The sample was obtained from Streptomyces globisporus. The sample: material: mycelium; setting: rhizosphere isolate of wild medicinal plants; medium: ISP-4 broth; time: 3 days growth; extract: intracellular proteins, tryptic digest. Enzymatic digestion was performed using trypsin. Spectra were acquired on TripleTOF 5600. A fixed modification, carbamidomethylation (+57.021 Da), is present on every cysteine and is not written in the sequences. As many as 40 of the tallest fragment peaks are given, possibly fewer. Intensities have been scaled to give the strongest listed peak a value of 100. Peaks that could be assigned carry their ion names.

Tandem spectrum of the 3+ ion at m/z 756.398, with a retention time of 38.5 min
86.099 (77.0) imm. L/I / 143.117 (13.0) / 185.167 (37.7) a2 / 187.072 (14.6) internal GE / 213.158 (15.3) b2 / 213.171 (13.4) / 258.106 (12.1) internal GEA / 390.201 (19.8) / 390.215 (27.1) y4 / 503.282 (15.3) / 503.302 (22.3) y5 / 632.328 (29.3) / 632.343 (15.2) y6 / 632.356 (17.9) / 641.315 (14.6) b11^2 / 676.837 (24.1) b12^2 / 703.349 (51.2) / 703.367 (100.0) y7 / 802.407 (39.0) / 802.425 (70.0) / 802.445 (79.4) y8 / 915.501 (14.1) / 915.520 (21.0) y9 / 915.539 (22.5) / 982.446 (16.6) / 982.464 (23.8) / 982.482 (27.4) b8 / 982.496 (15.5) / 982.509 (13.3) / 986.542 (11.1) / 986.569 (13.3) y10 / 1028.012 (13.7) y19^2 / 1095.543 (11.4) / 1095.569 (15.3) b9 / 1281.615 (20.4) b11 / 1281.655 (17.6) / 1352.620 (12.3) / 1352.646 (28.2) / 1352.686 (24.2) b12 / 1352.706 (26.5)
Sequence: IVEEREPEIGEAIVAELGGTR [confident, 99%]
Molecular formula: C97H163N27O35
Calculated mass: 2266.1805 Da
Bonds covered: 10 of 20
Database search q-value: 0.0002
From protein: Aldehyde dehydrogenase (SGL43_04414, A0ABN8V5T9)
Species: Streptomyces globisporus
Residues whose order the peaks leave open: I1-V2, E3-E8, G10-E11, G18-R21